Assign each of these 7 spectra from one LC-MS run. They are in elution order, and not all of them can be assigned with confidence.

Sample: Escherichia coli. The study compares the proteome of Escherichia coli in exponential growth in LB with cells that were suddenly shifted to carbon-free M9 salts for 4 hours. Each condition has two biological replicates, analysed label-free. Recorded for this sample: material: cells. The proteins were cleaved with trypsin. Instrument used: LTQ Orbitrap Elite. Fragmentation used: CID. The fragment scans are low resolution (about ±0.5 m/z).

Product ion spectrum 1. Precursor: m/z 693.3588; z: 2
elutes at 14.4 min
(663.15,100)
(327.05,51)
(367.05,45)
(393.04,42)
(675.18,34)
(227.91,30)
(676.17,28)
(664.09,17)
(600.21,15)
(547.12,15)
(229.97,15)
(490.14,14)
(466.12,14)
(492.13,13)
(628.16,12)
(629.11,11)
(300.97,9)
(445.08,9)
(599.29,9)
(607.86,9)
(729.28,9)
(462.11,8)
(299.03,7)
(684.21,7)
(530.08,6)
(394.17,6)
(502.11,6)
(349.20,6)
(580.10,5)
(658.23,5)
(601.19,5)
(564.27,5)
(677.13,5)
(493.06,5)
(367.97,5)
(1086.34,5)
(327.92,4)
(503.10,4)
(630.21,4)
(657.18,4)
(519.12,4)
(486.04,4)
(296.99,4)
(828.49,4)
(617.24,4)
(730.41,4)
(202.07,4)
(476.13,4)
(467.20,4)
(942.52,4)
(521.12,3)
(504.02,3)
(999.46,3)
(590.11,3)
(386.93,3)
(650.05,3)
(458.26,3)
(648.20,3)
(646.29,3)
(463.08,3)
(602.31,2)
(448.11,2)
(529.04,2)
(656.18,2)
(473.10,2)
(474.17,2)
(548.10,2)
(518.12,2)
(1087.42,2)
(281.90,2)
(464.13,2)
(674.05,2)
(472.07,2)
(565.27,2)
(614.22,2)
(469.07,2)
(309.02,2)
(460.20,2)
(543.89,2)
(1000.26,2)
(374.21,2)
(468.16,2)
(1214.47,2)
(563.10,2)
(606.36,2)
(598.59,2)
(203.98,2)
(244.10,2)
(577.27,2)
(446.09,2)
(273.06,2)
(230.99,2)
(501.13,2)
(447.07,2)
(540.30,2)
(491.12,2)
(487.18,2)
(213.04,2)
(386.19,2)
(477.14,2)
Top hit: AVQSGNVEPEKAR at M+1
Match confidence: 55%
Other contenders: AVQSGN(deam)VEPEKAR (prob. 20%); AVQ(deam)SGNVEPEKAR (prob. 10%)
Annotated peaks, assuming the first: [(227.91, "y2-H2O+"), (600.21, "y5+"), (628.16, "a7+"), (607.86, "y11++"), (729.28, "y6+"), (299.03, "b3+"), (601.19, "y5+ isotope"), (1086.34, "y10+"), (828.49, "y7+"), (730.41, "y6+ isotope"), (942.52, "y8+"), (999.46, "y9+"), (656.18, "b7+"), (1087.42, "y10+ isotope"), (281.90, "b3-NH3+")]

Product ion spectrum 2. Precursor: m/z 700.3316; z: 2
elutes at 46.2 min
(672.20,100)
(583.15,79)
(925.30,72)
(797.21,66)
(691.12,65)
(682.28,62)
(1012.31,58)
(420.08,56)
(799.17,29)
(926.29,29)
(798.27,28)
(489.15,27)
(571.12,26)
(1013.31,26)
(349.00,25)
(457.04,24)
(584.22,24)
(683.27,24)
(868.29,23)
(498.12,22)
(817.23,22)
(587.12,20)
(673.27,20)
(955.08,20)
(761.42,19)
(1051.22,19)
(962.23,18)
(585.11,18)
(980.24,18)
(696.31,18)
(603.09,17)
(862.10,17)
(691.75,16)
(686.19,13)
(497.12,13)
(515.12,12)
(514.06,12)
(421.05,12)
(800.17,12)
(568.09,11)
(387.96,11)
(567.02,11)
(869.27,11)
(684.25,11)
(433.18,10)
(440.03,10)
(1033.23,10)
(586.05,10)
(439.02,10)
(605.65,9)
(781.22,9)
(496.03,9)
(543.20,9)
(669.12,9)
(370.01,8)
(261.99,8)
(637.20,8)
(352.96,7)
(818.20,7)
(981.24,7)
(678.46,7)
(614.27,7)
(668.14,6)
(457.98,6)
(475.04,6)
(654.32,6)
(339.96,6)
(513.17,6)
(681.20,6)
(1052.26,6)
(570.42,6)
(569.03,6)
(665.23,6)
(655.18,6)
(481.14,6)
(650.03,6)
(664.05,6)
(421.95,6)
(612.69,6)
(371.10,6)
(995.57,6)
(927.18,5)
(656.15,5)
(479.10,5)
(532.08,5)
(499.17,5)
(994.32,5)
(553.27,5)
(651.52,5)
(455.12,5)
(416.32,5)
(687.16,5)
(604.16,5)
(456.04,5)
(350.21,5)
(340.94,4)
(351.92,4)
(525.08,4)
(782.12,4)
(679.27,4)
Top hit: N(deam)GSQSGATLYASSR
Match confidence: 98%
Other contenders: none close
Monoisotopic mass: 1398.6375 Da | Mass error: +7.9 ppm
Annotated peaks: [(583.15, "y5+"), (925.30, "y9+"), (797.21, "y7+"), (691.12, "precursor-H2O++"), (1012.31, "y10+"), (420.08, "y4+"), (799.17, "b9-H2O+"), (926.29, "y9+ isotope"), (798.27, "y7+ isotope"), (1013.31, "y10+ isotope"), (349.00, "y3+"), (457.04, "b5-H2O+"), (584.22, "y5+ isotope"), (868.29, "y8+"), (817.23, "b9+"), (1051.22, "b11+"), (962.23, "b10-H2O+"), (980.24, "b10+"), (696.31, "y6+"), (603.09, "b7+"), (686.19, "b8-H2O+"), (515.12, "b6-NH3+"), (514.06, "b6-H2O+"), (421.05, "y4+ isotope"), (387.96, "b4+"), (869.27, "y8+ isotope"), (1033.23, "b11-H2O+"), (370.01, "b4-H2O+"), (261.99, "y2+"), (818.20, "b9+ isotope"), (981.24, "b10+ isotope"), (475.04, "b5+"), (1052.26, "b11+ isotope"), (532.08, "b6+"), (994.32, "y10-H2O+"), (604.16, "b7+ isotope")]

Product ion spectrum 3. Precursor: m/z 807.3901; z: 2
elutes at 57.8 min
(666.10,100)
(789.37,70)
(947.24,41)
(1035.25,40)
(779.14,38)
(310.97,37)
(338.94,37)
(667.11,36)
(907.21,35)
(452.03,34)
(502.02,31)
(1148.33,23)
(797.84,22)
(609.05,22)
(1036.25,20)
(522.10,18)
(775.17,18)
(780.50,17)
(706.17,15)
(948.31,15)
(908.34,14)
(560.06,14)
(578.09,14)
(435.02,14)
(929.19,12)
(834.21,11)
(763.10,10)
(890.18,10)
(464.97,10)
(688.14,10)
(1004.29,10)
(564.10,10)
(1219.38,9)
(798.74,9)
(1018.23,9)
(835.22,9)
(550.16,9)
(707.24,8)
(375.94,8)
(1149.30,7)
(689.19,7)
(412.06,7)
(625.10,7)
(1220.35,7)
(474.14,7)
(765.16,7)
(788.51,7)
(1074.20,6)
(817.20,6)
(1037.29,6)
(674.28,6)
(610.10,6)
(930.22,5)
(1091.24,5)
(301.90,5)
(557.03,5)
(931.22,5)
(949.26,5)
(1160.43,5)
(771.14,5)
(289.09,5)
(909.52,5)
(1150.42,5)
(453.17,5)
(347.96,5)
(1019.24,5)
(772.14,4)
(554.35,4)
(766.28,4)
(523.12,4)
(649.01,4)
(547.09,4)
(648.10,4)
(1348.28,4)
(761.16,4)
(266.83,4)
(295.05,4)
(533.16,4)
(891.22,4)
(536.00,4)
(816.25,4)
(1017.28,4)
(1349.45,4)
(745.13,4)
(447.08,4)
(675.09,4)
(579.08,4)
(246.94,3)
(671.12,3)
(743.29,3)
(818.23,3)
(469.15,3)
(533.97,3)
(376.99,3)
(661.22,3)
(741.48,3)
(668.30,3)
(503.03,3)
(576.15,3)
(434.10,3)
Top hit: YTEALQQIGSSSNSK at M+1
Match confidence: 45%
Other contenders: YTEALQQIGSSSN(deam)SK (prob. 20%); YTEALQQ(deam)IGSSSNSK (prob. 20%)
Annotated peaks, assuming the first: [(666.10, "y7+"), (947.24, "b8+"), (1035.25, "y10+"), (779.14, "y8+"), (667.11, "y7+ isotope"), (907.21, "y9+"), (1148.33, "y11+"), (797.84, "precursor-H2O++"), (609.05, "y6+"), (1036.25, "y10+ isotope"), (522.10, "y5+"), (706.17, "b6+"), (948.31, "b8+ isotope"), (908.34, "y9+ isotope"), (560.06, "b5-H2O+"), (578.09, "b5+"), (435.02, "y4+"), (929.19, "b8-H2O+"), (834.21, "b7+"), (890.18, "y9-NH3+"), (464.97, "b4+"), (688.14, "b6-H2O+"), (1004.29, "b9+"), (1219.38, "y12+"), (1018.23, "y10-NH3+"), (550.16, "a5+"), (707.24, "b6+ isotope"), (375.94, "b3-H2O+"), (1149.30, "y11+ isotope"), (1220.35, "y12+ isotope"), (1074.20, "b10-NH3+"), (817.20, "b7-NH3+"), (1091.24, "b10+"), (1160.43, "b11-H2O+"), (347.96, "y3+"), (1019.24, "y10-NH3+ isotope"), (523.12, "y5+ isotope"), (648.10, "y7-H2O+"), (761.16, "y8-H2O+"), (891.22, "y9-NH3+ isotope"), (816.25, "b7-H2O+"), (1017.28, "y10-H2O+"), (579.08, "b5+ isotope"), (246.94, "b2-H2O+"), (818.23, "b7-NH3+ isotope")]

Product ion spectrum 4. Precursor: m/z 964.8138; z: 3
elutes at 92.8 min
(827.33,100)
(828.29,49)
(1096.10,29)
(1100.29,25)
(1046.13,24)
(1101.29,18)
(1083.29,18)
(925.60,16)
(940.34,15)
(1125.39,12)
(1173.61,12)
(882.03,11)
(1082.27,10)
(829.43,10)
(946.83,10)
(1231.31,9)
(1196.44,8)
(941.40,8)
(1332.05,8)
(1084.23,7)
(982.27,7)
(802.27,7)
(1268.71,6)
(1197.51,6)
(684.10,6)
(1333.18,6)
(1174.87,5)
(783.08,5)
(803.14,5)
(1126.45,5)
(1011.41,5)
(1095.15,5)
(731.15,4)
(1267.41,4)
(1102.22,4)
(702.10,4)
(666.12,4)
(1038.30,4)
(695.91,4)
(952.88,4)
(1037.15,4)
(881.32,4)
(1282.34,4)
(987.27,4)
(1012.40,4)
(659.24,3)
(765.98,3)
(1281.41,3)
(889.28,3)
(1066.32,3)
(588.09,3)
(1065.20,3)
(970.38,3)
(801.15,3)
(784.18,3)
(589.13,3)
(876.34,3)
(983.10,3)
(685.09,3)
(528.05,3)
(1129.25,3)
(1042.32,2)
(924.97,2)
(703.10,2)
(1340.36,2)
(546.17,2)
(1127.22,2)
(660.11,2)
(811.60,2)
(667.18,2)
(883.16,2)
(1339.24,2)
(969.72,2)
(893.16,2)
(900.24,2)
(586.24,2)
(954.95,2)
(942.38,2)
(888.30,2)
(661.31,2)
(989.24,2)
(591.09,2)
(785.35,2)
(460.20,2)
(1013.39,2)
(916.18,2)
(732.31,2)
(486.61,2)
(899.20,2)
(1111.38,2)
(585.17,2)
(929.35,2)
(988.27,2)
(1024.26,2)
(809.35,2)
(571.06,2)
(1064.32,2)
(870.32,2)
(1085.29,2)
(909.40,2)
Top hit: VETTDGVVQLSGTVDSQAQSDRAESIAK at M+1
Match confidence: 85%
Other contenders: none close
Monoisotopic mass: 2890.4156 Da
Annotated peaks: [(1046.13, "y20++"), (925.60, "y18++"), (882.03, "y17++"), (1231.31, "y24++"), (546.17, "b5+")]

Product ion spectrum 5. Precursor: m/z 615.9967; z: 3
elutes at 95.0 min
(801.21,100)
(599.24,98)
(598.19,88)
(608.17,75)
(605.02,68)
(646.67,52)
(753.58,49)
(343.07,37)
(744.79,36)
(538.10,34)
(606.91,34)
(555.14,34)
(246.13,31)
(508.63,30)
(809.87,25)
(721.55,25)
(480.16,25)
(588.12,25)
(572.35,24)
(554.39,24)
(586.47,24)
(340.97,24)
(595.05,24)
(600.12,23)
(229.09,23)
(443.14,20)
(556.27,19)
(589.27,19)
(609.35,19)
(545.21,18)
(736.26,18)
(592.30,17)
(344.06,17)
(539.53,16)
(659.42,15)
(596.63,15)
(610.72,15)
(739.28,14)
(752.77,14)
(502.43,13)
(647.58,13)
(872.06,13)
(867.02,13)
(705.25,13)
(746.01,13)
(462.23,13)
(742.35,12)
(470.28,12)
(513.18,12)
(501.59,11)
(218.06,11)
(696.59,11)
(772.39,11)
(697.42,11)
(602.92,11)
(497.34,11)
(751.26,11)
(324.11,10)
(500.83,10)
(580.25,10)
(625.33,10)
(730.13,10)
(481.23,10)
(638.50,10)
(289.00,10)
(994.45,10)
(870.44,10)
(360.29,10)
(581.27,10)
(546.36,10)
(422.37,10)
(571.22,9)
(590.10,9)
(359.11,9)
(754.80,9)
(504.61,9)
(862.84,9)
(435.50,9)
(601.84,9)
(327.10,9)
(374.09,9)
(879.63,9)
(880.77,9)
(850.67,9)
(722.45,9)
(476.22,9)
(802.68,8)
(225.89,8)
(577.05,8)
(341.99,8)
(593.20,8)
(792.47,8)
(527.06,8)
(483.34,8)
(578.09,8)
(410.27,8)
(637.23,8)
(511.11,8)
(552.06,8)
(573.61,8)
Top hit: NMIN(-nh3)VALNNGTLQHPVK
Match confidence: 40%
Other contenders: N(-nh3)MINVALNNGTLQHPVK (prob. 30%)
The fragments leave the site open.
Annotated peaks, assuming the first: [(801.21, "y15++ or b15++"), (608.17, "y5+"), (646.67, "y12++"), (343.07, "y3+"), (744.79, "y14++"), (538.10, "b5-NH3+"), (555.14, "b5+"), (246.13, "y2+"), (480.16, "y4+"), (554.39, "y10++ or b11-H2O++"), (609.35, "y5+ isotope"), (610.72, "y11++ or b12-H2O++"), (739.28, "b7+"), (497.34, "y9++"), (481.23, "y4+ isotope"), (359.11, "b3+"), (637.23, "y12-H2O++")]

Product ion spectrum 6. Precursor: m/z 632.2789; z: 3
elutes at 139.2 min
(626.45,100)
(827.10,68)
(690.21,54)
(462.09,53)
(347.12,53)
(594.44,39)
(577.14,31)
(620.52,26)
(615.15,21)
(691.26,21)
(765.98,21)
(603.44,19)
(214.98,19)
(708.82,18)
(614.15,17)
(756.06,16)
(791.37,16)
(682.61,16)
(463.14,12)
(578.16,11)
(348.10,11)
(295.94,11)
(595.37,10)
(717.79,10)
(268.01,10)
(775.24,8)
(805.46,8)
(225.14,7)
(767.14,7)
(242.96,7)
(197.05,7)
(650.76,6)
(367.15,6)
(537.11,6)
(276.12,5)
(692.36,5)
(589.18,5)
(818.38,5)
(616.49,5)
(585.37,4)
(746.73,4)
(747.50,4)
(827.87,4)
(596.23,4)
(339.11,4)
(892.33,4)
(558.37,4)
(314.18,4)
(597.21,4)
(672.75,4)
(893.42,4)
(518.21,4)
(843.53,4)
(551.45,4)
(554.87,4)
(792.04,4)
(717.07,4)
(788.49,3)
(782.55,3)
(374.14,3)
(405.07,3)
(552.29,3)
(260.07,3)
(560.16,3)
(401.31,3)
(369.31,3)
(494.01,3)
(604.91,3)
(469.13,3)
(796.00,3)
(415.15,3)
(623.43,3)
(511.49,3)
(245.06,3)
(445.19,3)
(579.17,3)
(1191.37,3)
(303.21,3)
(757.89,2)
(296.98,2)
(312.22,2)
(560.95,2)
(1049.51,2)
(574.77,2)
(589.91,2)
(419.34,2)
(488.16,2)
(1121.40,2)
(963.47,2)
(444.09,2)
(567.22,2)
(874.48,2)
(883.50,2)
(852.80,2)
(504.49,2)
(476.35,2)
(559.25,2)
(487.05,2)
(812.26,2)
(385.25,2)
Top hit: no reliable match

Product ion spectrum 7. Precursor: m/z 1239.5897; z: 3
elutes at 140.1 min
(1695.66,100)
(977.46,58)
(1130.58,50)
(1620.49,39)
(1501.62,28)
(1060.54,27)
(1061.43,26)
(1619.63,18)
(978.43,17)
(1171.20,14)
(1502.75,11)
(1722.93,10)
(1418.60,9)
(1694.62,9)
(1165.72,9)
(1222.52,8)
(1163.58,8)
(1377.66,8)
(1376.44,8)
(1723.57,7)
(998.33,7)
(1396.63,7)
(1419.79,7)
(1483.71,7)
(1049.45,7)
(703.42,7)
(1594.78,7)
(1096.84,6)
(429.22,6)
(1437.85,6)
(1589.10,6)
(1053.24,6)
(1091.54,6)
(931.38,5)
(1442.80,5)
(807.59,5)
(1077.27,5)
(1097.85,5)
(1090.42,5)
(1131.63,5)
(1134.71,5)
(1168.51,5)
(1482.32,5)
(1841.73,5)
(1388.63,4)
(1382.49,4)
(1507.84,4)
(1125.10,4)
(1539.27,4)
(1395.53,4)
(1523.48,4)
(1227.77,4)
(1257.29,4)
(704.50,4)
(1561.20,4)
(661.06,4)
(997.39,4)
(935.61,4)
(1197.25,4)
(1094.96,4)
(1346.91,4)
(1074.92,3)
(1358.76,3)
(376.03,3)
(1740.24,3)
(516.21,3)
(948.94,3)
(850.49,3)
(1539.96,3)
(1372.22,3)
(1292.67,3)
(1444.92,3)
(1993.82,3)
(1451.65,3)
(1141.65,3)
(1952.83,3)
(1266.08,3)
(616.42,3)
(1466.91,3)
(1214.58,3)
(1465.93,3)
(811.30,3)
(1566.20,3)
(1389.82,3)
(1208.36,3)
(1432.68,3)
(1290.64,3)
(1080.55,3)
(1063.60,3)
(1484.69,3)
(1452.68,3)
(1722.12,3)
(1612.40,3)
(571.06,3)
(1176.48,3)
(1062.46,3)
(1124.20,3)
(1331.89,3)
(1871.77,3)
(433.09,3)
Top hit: DLVPDTDSYQEIFAQPHLIDEN(deam)DPLFSDTQPR
Match confidence: 45%
Other contenders: DLVPDTDSYQEIFAQ(deam)PHLIDENDPLFSDTQPR (prob. 35%)
The fragments leave the site open.
Annotated peaks, assuming the first: [(1695.66, "y29++"), (1130.58, "y29+++"), (1060.54, "y9+"), (1171.20, "y20++"), (1722.93, "b15+"), (1163.58, "y30+++"), (1377.66, "b24++"), (1723.57, "b30++"), (703.42, "y6+"), (1594.78, "b14+"), (1437.85, "y24++"), (1134.71, "b10+"), (1507.84, "b26++"), (1227.77, "y21++"), (704.50, "y6+ isotope"), (1358.76, "b12-H2O+"), (850.49, "y7+"), (616.42, "y5+"), (1290.64, "y11+")]